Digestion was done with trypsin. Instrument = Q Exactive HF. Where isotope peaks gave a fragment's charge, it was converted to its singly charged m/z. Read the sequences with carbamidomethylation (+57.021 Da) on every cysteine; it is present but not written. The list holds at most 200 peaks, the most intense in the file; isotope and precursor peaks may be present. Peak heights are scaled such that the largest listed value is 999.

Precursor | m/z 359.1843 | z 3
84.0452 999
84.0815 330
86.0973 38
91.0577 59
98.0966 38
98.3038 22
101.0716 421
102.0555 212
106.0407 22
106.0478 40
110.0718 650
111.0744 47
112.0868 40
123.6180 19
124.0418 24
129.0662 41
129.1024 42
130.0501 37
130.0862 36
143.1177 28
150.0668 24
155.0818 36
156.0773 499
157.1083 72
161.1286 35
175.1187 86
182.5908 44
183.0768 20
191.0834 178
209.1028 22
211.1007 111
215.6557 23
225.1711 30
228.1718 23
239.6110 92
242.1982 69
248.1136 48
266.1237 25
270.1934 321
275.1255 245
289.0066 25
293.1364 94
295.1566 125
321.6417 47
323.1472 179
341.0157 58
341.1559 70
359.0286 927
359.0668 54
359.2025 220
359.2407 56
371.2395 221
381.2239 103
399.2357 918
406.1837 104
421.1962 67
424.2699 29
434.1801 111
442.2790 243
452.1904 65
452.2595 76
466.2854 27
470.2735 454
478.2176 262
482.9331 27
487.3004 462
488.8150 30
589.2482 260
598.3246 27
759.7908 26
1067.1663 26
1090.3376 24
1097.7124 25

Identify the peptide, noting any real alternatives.
1) RLEAQGGAHH, firm, 99%

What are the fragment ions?
| m/z | ion |
|---|---|
| 84.0452 | imm. E-H2O |
| 399.2357 | b3 |
| 110.0718 | imm. H |
| 156.0773 | y1 |
| 470.2735 | b4 |
| 101.0716 | imm. Q |
| 270.1934 | b2 |
| 478.2176 | y5 |
| 589.2482 | y6-NH3 |
| 275.1255 | y2-H2O |
| 442.2790 | a4 |
| 371.2395 | a3 |
| 102.0555 | imm. E |
| 323.1472 | GGAH internal |
| 211.1007 | y4²⁺ |
| 381.2239 | b3-H2O |
| 293.1364 | y2 |
| 239.6110 | y5²⁺ |
| 452.2595 | b4-H2O |
| 242.1982 | a2 |
| 421.1962 | y4 |
| 111.0744 | imm. H 13C |
| 182.5908 | y3²⁺ |
| 129.0662 | GA internal |
| 112.0868 | imm. R-NH3 |
| 86.0973 | imm. L/I |
| 266.1237 | GAH internal |
| 209.1028 | AH internal |

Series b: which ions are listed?
b2, b3 and b4.

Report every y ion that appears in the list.
y1, y2, y3, y4 and y5.